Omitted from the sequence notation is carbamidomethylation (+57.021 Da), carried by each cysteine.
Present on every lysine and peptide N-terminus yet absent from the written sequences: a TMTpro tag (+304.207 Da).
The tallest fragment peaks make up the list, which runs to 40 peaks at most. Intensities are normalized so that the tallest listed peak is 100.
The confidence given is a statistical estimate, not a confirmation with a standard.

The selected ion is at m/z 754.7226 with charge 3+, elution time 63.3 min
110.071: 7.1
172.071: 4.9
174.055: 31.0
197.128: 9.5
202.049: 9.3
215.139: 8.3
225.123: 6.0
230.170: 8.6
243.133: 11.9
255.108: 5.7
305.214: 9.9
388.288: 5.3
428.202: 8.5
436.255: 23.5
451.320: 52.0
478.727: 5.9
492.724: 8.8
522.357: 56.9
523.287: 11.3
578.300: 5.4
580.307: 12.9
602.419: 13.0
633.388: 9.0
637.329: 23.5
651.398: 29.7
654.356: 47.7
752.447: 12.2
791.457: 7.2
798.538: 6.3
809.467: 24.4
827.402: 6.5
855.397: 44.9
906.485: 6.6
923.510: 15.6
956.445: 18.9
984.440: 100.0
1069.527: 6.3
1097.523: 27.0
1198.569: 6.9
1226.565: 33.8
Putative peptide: MSGGW[Dioxidation]ELELNGTEAK [good, 90%]
Chemical formula: C85[13C]14H158N20[15N]4O33S
Matched intensity: 77%
Cleavages seen: 14 of 14
Taxon: Homo sapiens
Neutral mass: 2261.146 Da
Peak assignments:
110.071: 7.1 ?
172.071: 4.9 int NG
174.055: 31.0 ?
197.128: 9.5 ?
202.049: 9.3 ?
215.139: 8.3 int EL-CO
225.123: 6.0 int EL-H2O
230.170: 8.6 ?
243.133: 11.9 int EL
255.108: 5.7 ?
305.214: 9.9 whole tag
388.288: 5.3 ?
428.202: 8.5 ?
436.255: 23.5 b1
451.320: 52.0 y1
478.727: 5.9 ?
492.724: 8.8 ?
522.357: 56.9 y2
523.287: 11.3 b2
578.300: 5.4 ?
580.307: 12.9 b3
602.419: 13.0 ?
633.388: 9.0 y3-H2O
637.329: 23.5 b4
651.398: 29.7 y3
654.356: 47.7 ?
752.447: 12.2 y4
791.457: 7.2 y5-H2O
798.538: 6.3 ?
809.467: 24.4 y5
827.402: 6.5 a5
855.397: 44.9 b5
906.485: 6.6 y6-NH3
923.510: 15.6 y6
956.445: 18.9 a6
984.440: 100.0 b6
1069.527: 6.3 a7
1097.523: 27.0 b7
1198.569: 6.9 a8
1226.565: 33.8 b8

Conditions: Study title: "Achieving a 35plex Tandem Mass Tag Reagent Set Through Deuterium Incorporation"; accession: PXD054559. Organism(s): Homo sapiens. Sample conditions: material: cells. Proteins were cut into peptides with trypsin. Ions fragmented via HCD.